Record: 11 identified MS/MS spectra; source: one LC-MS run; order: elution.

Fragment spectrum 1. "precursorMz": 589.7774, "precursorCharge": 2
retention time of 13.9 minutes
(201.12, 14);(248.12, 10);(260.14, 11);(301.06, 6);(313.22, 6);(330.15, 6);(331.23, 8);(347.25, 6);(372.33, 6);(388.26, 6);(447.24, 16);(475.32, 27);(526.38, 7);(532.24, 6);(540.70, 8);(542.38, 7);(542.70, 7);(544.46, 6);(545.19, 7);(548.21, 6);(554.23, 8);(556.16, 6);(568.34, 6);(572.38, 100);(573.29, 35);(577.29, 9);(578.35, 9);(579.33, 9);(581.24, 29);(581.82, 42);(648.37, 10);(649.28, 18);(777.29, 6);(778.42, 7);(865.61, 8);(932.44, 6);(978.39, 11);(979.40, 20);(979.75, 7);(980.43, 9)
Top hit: VTNSEAEEATK (90%)
Mods: none
Monoisotopic mass: 1177.5463 Da
Taxon: Prymnesium parvum
Explained peaks:
(201.12, 14) b2;(248.12, 10) y2;(260.14, 11) n/a;(301.06, 6) n/a;(313.22, 6) n/a;(330.15, 6) n/a;(331.23, 8) n/a;(347.25, 6) n/a;(372.33, 6) n/a;(388.26, 6) n/a;(447.24, 16) n/a;(475.32, 27) n/a;(526.38, 7) n/a;(532.24, 6) n/a;(540.70, 8) y10^2;(542.38, 7) n/a;(542.70, 7) n/a;(544.46, 6) n/a;(545.19, 7) n/a;(548.21, 6) n/a;(554.23, 8) n/a;(556.16, 6) n/a;(568.34, 6) n/a;(572.38, 100) n/a;(573.29, 35) n/a;(577.29, 9) y5;(578.35, 9) n/a;(579.33, 9) n/a;(581.24, 29) n/a;(581.82, 42) n/a;(648.37, 10) y6;(649.28, 18) n/a;(777.29, 6) y7;(778.42, 7) n/a;(865.61, 8) n/a;(932.44, 6) n/a;(978.39, 11) y9;(979.40, 20) n/a;(979.75, 7) n/a;(980.43, 9) n/a

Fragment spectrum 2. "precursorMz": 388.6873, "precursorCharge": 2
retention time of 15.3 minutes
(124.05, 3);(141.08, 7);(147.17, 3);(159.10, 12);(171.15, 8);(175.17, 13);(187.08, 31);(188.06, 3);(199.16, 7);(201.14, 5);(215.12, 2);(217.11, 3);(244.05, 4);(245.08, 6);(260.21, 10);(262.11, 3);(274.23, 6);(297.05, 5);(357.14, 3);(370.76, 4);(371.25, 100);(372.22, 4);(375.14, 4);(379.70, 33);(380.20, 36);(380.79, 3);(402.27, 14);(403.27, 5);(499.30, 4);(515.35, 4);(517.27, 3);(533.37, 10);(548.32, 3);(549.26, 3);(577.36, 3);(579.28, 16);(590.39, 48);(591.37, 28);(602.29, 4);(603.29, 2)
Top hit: GEGMQVR (98%)
Mods: none
Monoisotopic mass: 775.3647 Da
Taxon: Prymnesium parvum
Explained peaks:
(124.05, 3) n/a;(141.08, 7) n/a;(147.17, 3) n/a;(159.10, 12) a2;(171.15, 8) n/a;(175.17, 13) y1;(187.08, 31) b2;(188.06, 3) n/a;(199.16, 7) n/a;(201.14, 5) n/a;(215.12, 2) n/a;(217.11, 3) n/a;(244.05, 4) b3;(245.08, 6) n/a;(260.21, 10) n/a;(262.11, 3) n/a;(274.23, 6) y2;(297.05, 5) n/a;(357.14, 3) b4-H2O;(370.76, 4) n/a;(371.25, 100) n/a;(372.22, 4) n/a;(375.14, 4) b4;(379.70, 33) precursor-H2O^2;(380.20, 36) n/a;(380.79, 3) n/a;(402.27, 14) y3;(403.27, 5) y3 M+1;(499.30, 4) n/a;(515.35, 4) y4-H2O;(517.27, 3) n/a;(533.37, 10) y4;(548.32, 3) n/a;(549.26, 3) n/a;(577.36, 3) n/a;(579.28, 16) n/a;(590.39, 48) y5;(591.37, 28) n/a;(602.29, 4) b6;(603.29, 2) n/a

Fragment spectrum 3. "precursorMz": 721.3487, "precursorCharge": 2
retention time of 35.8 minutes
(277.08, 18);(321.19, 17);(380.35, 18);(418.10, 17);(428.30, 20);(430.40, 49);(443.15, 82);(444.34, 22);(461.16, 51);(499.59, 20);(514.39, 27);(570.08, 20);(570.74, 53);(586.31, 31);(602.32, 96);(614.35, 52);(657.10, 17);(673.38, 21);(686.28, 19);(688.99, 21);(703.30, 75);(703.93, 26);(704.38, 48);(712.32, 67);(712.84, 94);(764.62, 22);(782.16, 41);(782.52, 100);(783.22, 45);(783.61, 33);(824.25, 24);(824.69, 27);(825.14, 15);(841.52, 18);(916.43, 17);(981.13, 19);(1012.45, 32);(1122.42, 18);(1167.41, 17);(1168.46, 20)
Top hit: (ac)-METGAKPAPSPGEK (90%)
Mods: acetylation on the N-terminus
Monoisotopic mass: 1440.6919 Da
Taxon: Prymnesium parvum
Explained peaks:
(277.08, 18) n/a;(321.19, 17) n/a;(380.35, 18) n/a;(418.10, 17) n/a;(428.30, 20) n/a;(430.40, 49) y4;(443.15, 82) b4-H2O;(444.34, 22) b4-H2O M+1;(461.16, 51) b4;(499.59, 20) n/a;(514.39, 27) b5-H2O;(570.08, 20) n/a;(570.74, 53) y12^2;(586.31, 31) n/a;(602.32, 96) n/a;(614.35, 52) y6;(657.10, 17) n/a;(673.38, 21) n/a;(686.28, 19) n/a;(688.99, 21) n/a;(703.30, 75) n/a;(703.93, 26) n/a;(704.38, 48) n/a;(712.32, 67) precursor-H2O^2;(712.84, 94) n/a;(764.62, 22) n/a;(782.16, 41) n/a;(782.52, 100) y8;(783.22, 45) n/a;(783.61, 33) n/a;(824.25, 24) n/a;(824.69, 27) n/a;(825.14, 15) n/a;(841.52, 18) n/a;(916.43, 17) n/a;(981.13, 19) n/a;(1012.45, 32) b10;(1122.42, 18) n/a;(1167.41, 17) n/a;(1168.46, 20) n/a

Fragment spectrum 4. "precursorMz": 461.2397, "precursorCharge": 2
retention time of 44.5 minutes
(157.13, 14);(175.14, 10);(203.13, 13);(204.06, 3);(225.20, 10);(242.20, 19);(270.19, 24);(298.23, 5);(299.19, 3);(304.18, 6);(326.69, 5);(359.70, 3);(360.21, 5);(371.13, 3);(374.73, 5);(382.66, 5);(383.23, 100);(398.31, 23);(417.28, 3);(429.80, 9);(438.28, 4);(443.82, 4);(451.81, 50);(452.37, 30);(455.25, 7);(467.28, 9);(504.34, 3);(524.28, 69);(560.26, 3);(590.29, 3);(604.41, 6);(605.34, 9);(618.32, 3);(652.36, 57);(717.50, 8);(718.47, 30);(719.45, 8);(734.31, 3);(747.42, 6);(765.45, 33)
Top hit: GVLQGYER (99%)
Mods: none
Monoisotopic mass: 920.4716 Da
Taxon: Prymnesium parvum
Explained peaks:
(157.13, 14) b2;(175.14, 10) y1;(203.13, 13) n/a;(204.06, 3) n/a;(225.20, 10) n/a;(242.20, 19) a3;(270.19, 24) b3;(298.23, 5) n/a;(299.19, 3) n/a;(304.18, 6) y2;(326.69, 5) y5^2;(359.70, 3) n/a;(360.21, 5) n/a;(371.13, 3) n/a;(374.73, 5) n/a;(382.66, 5) n/a;(383.23, 100) y6^2;(398.31, 23) b4;(417.28, 3) n/a;(429.80, 9) n/a;(438.28, 4) b5-NH3;(443.82, 4) n/a;(451.81, 50) precursor-H2O^2;(452.37, 30) n/a;(455.25, 7) b5;(467.28, 9) y3;(504.34, 3) n/a;(524.28, 69) y4;(560.26, 3) n/a;(590.29, 3) n/a;(604.41, 6) n/a;(605.34, 9) n/a;(618.32, 3) b6;(652.36, 57) y5;(717.50, 8) n/a;(718.47, 30) n/a;(719.45, 8) n/a;(734.31, 3) n/a;(747.42, 6) n/a;(765.45, 33) y6

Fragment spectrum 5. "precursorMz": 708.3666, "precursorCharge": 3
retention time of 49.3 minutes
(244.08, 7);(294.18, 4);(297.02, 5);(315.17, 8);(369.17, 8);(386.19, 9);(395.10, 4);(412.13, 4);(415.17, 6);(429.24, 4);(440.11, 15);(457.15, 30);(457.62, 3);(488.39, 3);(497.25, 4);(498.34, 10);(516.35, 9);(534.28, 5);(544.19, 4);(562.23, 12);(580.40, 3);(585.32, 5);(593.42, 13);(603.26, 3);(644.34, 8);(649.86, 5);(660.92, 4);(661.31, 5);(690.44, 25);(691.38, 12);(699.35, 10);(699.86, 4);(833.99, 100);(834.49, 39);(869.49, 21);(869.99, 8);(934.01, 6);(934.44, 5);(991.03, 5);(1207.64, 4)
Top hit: AANEAPAAEAPSQSKPLLTEK (90%)
Mods: none
Monoisotopic mass: 2122.0906 Da
Taxon: Prymnesium parvum
Explained peaks:
(244.08, 7) n/a;(294.18, 4) n/a;(297.02, 5) n/a;(315.17, 8) n/a;(369.17, 8) b4-NH3;(386.19, 9) b4;(395.10, 4) n/a;(412.13, 4) n/a;(415.17, 6) n/a;(429.24, 4) a5;(440.11, 15) b5-NH3 or b10-H2O^2;(457.15, 30) b5;(457.62, 3) n/a;(488.39, 3) b11-H2O^2;(497.25, 4) b11^2;(498.34, 10) n/a;(516.35, 9) n/a;(534.28, 5) n/a;(544.19, 4) n/a;(562.23, 12) n/a;(580.40, 3) n/a;(585.32, 5) y5-H2O;(593.42, 13) n/a;(603.26, 3) y5;(644.34, 8) n/a;(649.86, 5) y12^2;(660.92, 4) n/a;(661.31, 5) y19^3;(690.44, 25) n/a;(691.38, 12) n/a;(699.35, 10) n/a;(699.86, 4) n/a;(833.99, 100) y16^2;(834.49, 39) n/a;(869.49, 21) y17^2;(869.99, 8) n/a;(934.01, 6) y18^2;(934.44, 5) n/a;(991.03, 5) y19^2;(1207.64, 4) n/a

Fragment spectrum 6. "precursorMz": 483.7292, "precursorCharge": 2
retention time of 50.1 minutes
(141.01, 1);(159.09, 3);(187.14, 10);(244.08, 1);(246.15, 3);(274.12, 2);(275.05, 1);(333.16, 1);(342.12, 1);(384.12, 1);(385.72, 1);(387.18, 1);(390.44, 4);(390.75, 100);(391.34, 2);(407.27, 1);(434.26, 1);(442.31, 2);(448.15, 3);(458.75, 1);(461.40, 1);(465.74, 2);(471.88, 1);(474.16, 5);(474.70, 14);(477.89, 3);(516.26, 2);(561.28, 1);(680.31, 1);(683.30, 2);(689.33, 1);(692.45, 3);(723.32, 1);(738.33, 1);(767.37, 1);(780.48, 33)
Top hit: GEPEFYPK (95%)
Mods: none
Monoisotopic mass: 965.4494 Da
Taxon: Prymnesium parvum
Explained peaks:
(141.01, 1) n/a;(159.09, 3) a2;(187.14, 10) b2;(244.08, 1) n/a;(246.15, 3) n/a;(274.12, 2) n/a;(275.05, 1) n/a;(333.16, 1) n/a;(342.12, 1) n/a;(384.12, 1) n/a;(385.72, 1) n/a;(387.18, 1) n/a;(390.44, 4) n/a;(390.75, 100) y6^2;(391.34, 2) n/a;(407.27, 1) n/a;(434.26, 1) n/a;(442.31, 2) n/a;(448.15, 3) n/a;(458.75, 1) n/a;(461.40, 1) n/a;(465.74, 2) n/a;(471.88, 1) n/a;(474.16, 5) n/a;(474.70, 14) precursor-H2O^2;(477.89, 3) n/a;(516.26, 2) n/a;(561.28, 1) n/a;(680.31, 1) n/a;(683.30, 2) y5;(689.33, 1) n/a;(692.45, 3) n/a;(723.32, 1) n/a;(738.33, 1) n/a;(767.37, 1) n/a;(780.48, 33) y6

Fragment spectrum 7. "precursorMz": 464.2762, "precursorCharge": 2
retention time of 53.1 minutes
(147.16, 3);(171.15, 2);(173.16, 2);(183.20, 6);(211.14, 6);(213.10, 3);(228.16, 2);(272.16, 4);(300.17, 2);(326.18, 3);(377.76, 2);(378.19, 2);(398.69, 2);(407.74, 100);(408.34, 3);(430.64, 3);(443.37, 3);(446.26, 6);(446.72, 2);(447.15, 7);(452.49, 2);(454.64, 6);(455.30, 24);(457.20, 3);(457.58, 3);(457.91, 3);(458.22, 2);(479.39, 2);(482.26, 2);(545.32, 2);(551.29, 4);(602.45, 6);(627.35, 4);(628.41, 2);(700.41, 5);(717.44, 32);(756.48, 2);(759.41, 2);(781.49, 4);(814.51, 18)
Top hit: LPDGVTVVK (99%)
Mods: none
Monoisotopic mass: 926.5437 Da
Taxon: Prymnesium parvum
Explained peaks:
(147.16, 3) y1;(171.15, 2) n/a;(173.16, 2) n/a;(183.20, 6) a2;(211.14, 6) b2;(213.10, 3) n/a;(228.16, 2) y2-H2O;(272.16, 4) n/a;(300.17, 2) n/a;(326.18, 3) b3;(377.76, 2) n/a;(378.19, 2) n/a;(398.69, 2) n/a;(407.74, 100) y8^2;(408.34, 3) n/a;(430.64, 3) n/a;(443.37, 3) n/a;(446.26, 6) y4;(446.72, 2) n/a;(447.15, 7) n/a;(452.49, 2) n/a;(454.64, 6) n/a;(455.30, 24) precursor-H2O^2;(457.20, 3) n/a;(457.58, 3) n/a;(457.91, 3) n/a;(458.22, 2) n/a;(479.39, 2) n/a;(482.26, 2) b5;(545.32, 2) y5;(551.29, 4) n/a;(602.45, 6) y6;(627.35, 4) n/a;(628.41, 2) n/a;(700.41, 5) y7-NH3;(717.44, 32) y7;(756.48, 2) n/a;(759.41, 2) n/a;(781.49, 4) b8;(814.51, 18) y8

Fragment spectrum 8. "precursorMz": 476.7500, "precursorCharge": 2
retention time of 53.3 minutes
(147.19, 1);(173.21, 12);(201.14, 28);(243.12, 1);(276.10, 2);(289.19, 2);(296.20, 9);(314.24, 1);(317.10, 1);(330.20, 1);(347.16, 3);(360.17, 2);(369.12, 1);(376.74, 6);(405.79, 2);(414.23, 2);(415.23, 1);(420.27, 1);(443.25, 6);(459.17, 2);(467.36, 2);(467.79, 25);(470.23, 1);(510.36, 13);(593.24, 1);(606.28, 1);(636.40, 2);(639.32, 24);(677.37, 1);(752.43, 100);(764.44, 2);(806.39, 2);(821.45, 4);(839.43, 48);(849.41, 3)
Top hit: ISLEYAEK (99%)
Mods: none
Monoisotopic mass: 951.4913 Da
Taxon: Prymnesium parvum
Explained peaks:
(147.19, 1) n/a;(173.21, 12) a2;(201.14, 28) b2;(243.12, 1) n/a;(276.10, 2) n/a;(289.19, 2) n/a;(296.20, 9) b3-H2O;(314.24, 1) n/a;(317.10, 1) n/a;(330.20, 1) n/a;(347.16, 3) y3;(360.17, 2) n/a;(369.12, 1) n/a;(376.74, 6) y6^2;(405.79, 2) n/a;(414.23, 2) n/a;(415.23, 1) n/a;(420.27, 1) n/a;(443.25, 6) b4;(459.17, 2) n/a;(467.36, 2) n/a;(467.79, 25) precursor-H2O^2;(470.23, 1) n/a;(510.36, 13) y4;(593.24, 1) n/a;(606.28, 1) n/a;(636.40, 2) n/a;(639.32, 24) y5;(677.37, 1) b6;(752.43, 100) y6;(764.44, 2) n/a;(806.39, 2) b7;(821.45, 4) y7-H2O;(839.43, 48) y7;(849.41, 3) n/a

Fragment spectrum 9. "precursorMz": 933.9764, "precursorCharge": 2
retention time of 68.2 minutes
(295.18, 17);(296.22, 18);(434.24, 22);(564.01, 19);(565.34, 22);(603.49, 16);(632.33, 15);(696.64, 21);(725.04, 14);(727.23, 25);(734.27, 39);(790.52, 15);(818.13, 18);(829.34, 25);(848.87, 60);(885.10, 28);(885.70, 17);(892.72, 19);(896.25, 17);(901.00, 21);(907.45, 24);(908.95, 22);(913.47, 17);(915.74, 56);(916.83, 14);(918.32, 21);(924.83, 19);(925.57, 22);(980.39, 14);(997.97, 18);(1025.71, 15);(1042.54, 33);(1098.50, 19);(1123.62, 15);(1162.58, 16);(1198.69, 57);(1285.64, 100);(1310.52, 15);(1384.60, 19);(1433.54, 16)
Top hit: GLPNTVSGVEAAHSLSAEK (90%)
Mods: none
Monoisotopic mass: 1865.9483 Da
Taxon: Prymnesium parvum
Explained peaks:
(295.18, 17) n/a;(296.22, 18) n/a;(434.24, 22) y4;(564.01, 19) n/a;(565.34, 22) b6-NH3;(603.49, 16) n/a;(632.33, 15) n/a;(696.64, 21) n/a;(725.04, 14) n/a;(727.23, 25) n/a;(734.27, 39) n/a;(790.52, 15) n/a;(818.13, 18) n/a;(829.34, 25) n/a;(848.87, 60) y17^2;(885.10, 28) n/a;(885.70, 17) n/a;(892.72, 19) n/a;(896.25, 17) n/a;(901.00, 21) n/a;(907.45, 24) n/a;(908.95, 22) n/a;(913.47, 17) y9;(915.74, 56) n/a;(916.83, 14) n/a;(918.32, 21) n/a;(924.83, 19) precursor-H2O^2;(925.57, 22) n/a;(980.39, 14) n/a;(997.97, 18) n/a;(1025.71, 15) n/a;(1042.54, 33) y10;(1098.50, 19) n/a;(1123.62, 15) y11-H2O;(1162.58, 16) n/a;(1198.69, 57) y12;(1285.64, 100) y13;(1310.52, 15) n/a;(1384.60, 19) y14;(1433.54, 16) n/a

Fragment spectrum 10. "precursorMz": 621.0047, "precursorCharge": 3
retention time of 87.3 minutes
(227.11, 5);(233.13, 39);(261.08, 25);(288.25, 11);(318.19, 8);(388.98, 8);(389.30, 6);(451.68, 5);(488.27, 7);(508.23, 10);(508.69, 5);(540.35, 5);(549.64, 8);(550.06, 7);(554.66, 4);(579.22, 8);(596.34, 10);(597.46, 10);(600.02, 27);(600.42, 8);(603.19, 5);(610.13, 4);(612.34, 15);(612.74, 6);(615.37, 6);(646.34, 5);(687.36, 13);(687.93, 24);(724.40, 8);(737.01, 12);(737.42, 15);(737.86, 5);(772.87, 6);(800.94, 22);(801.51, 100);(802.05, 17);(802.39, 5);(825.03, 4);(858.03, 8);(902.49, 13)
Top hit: M(ox)LGAVGVTLTKEDLELR (90%)
Mods: oxidation on M1
Monoisotopic mass: 1860.0026 Da
Taxon: Prymnesium parvum
Explained peaks:
(227.11, 5) n/a;(233.13, 39) a2;(261.08, 25) b2;(288.25, 11) y2;(318.19, 8) b3;(388.98, 8) n/a;(389.30, 6) b4;(451.68, 5) y7^2;(488.27, 7) b5;(508.23, 10) n/a;(508.69, 5) n/a;(540.35, 5) n/a;(549.64, 8) n/a;(550.06, 7) n/a;(554.66, 4) n/a;(579.22, 8) n/a;(596.34, 10) n/a;(597.46, 10) n/a;(600.02, 27) b12-H2O^2;(600.42, 8) n/a;(603.19, 5) n/a;(610.13, 4) n/a;(612.34, 15) n/a;(612.74, 6) n/a;(615.37, 6) n/a;(646.34, 5) n/a;(687.36, 13) y12^2;(687.93, 24) n/a;(724.40, 8) n/a;(737.01, 12) n/a;(737.42, 15) y13^2;(737.86, 5) n/a;(772.87, 6) n/a;(800.94, 22) y15^2;(801.51, 100) n/a;(802.05, 17) n/a;(802.39, 5) n/a;(825.03, 4) n/a;(858.03, 8) n/a;(902.49, 13) y7

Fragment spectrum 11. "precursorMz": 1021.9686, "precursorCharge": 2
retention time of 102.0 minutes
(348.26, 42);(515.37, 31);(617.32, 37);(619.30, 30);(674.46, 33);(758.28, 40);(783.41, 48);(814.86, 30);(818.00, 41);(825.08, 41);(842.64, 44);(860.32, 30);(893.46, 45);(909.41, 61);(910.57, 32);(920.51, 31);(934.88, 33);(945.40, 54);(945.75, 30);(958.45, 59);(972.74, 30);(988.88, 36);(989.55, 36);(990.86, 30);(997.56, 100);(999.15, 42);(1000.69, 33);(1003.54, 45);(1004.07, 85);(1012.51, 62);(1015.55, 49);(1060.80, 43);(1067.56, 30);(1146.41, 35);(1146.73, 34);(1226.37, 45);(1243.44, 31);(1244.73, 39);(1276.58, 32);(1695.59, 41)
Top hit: YDTIFEQMGPEDGLVSGGK (90%)
Mods: none
Monoisotopic mass: 2041.9303 Da
Taxon: Prymnesium parvum
Explained peaks:
(348.26, 42) y4;(515.37, 31) n/a;(617.32, 37) y7;(619.30, 30) n/a;(674.46, 33) n/a;(758.28, 40) n/a;(783.41, 48) n/a;(814.86, 30) n/a;(818.00, 41) n/a;(825.08, 41) n/a;(842.64, 44) n/a;(860.32, 30) n/a;(893.46, 45) n/a;(909.41, 61) n/a;(910.57, 32) n/a;(920.51, 31) n/a;(934.88, 33) n/a;(945.40, 54) n/a;(945.75, 30) n/a;(958.45, 59) y10;(972.74, 30) n/a;(988.88, 36) n/a;(989.55, 36) n/a;(990.86, 30) n/a;(997.56, 100) n/a;(999.15, 42) n/a;(1000.69, 33) n/a;(1003.54, 45) n/a;(1004.07, 85) n/a;(1012.51, 62) n/a;(1015.55, 49) y11;(1060.80, 43) n/a;(1067.56, 30) b9-H2O;(1146.41, 35) y12;(1146.73, 34) n/a;(1226.37, 45) n/a;(1243.44, 31) n/a;(1244.73, 39) n/a;(1276.58, 32) n/a;(1695.59, 41) b15

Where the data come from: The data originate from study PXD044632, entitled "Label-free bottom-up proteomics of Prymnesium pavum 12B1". Species sampled: Prymnesium parvum. Digestion was done with trypsin. For these measurements the instrument was Orbitrap Fusion and fragmentation was done by CID. Fragment m/z values are accurate only to about 0.5.